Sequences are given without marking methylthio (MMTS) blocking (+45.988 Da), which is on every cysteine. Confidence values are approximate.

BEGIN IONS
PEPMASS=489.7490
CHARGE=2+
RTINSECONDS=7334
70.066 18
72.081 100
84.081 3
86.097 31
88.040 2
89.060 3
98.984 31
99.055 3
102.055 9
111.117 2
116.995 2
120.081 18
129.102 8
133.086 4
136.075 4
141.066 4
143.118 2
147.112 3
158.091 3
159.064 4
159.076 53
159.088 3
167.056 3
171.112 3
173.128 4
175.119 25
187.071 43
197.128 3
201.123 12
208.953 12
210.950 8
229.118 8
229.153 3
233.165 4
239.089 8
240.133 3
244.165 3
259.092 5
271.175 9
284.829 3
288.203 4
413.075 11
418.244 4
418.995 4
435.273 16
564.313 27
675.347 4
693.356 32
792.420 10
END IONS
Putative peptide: DAVEEFLR [0.99]
Chemical formula: C43H67N11O15 | Mass error: +1.7 ppm | Cleavages seen: 6 of 7 | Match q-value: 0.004 | Specificity: one end was not made by the enzyme | Stretches of unproven order: D1-A2
Annotation:
immonium V 72.081
a(2) 159.076
b(2) 187.071
y(5) 693.356
immonium L/I 86.097
y(4) 564.313
y(1) 175.119
immonium F 120.081
y(3) 435.273
int(VE-CO) 201.123
y(6) 792.420
immonium E 102.055
y(2)-NH3 271.175
int(VE) 229.118
int(EE) 259.092
y(5)-H2O 675.347
y(2) 288.203
y(3)-NH3 418.244
y(1)-NH3 158.091
int(AV) 171.112
int(AV-CO) 143.118
a(1) 88.040

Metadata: Species sampled: Homo sapiens. Sample conditions: material: nuclear extract of leukemia cells; treatment: anti-BRD4 pull-down; extract: BRD4 immunopurification, on-bead digest. For digestion, trypsin was used. Mass spectrometer Q Exactive, fragmentation HCD.